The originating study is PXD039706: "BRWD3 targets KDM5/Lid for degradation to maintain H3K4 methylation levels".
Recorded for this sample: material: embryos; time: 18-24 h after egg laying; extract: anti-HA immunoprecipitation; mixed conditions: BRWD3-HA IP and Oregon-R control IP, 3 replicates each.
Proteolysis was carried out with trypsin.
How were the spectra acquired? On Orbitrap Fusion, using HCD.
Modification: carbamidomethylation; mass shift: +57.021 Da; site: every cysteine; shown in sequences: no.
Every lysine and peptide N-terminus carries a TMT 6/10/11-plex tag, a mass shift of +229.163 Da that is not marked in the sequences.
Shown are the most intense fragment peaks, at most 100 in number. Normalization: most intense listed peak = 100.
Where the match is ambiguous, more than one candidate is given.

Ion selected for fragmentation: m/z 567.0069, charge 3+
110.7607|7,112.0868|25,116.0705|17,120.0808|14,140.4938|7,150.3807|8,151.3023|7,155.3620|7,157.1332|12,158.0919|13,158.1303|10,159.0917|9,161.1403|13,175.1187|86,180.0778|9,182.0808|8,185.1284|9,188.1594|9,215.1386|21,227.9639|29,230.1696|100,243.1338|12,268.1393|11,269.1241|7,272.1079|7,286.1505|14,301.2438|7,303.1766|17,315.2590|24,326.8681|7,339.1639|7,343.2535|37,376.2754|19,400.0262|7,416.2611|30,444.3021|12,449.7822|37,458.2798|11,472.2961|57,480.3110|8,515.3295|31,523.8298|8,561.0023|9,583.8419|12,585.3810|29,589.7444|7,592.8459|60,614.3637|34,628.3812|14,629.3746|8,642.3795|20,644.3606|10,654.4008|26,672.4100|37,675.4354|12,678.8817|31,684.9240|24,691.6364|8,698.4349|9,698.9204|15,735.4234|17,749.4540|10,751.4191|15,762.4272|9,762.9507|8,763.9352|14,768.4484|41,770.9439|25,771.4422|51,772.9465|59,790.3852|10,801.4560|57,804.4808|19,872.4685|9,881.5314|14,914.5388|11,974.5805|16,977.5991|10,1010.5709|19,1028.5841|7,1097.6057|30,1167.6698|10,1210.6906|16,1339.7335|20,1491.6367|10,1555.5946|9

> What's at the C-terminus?
Arginine [R].

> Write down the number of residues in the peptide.
A total of 12 residues.

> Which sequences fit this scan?
IEISELNRVIQR
ID confidence: 0.99

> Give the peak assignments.
230.1696 → tag ion
175.1187 → y1
592.8459 → b8^2
801.4560 → b5
472.2961 → b2
768.4484 → y6-NH3
672.4100 → b4
343.2535 → b1
449.7822 → y7^2
614.3637 → y10^2
515.3295 → y4
678.8817 → y11^2
416.2611 → y3
1097.6057 → y9-NH3
585.3810 → b3
654.4008 → b4-H2O
112.0868 → Imm-R-NH3
315.2590 → a1
215.1386 → internal-EI-CO
1339.7335 → y11-NH3
642.3795 → b9^2
1010.5709 → b7-H2O
303.1766 → y2
1210.6906 → y10-NH3
698.9204 → b10^2
286.1505 → y2-NH3
881.5314 → y7-NH3
158.0919 → y1-NH3
243.1338 → internal-EI
583.8419 → b8-H2O^2
444.3021 → a2
914.5388 → b6
561.0023 → precursor-H2O^3
762.9507 → b11^2
1028.5841 → b7

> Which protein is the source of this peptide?
Keratin, type II cytoskeletal 2 epidermal (KRT2, P35908, Homo sapiens), residues 394 to 405; it is shared, with other genes numbering 1.

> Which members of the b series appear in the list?
b1, b2, b3, b4, b5, b6, b7, b8, b9, b10 and b11.

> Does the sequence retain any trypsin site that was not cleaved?
Total missed: 1 (after R8).

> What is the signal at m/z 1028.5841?
m/z 1028.5841 is due to b7, that is, the first 7 residues (IEISELN), charge 1+.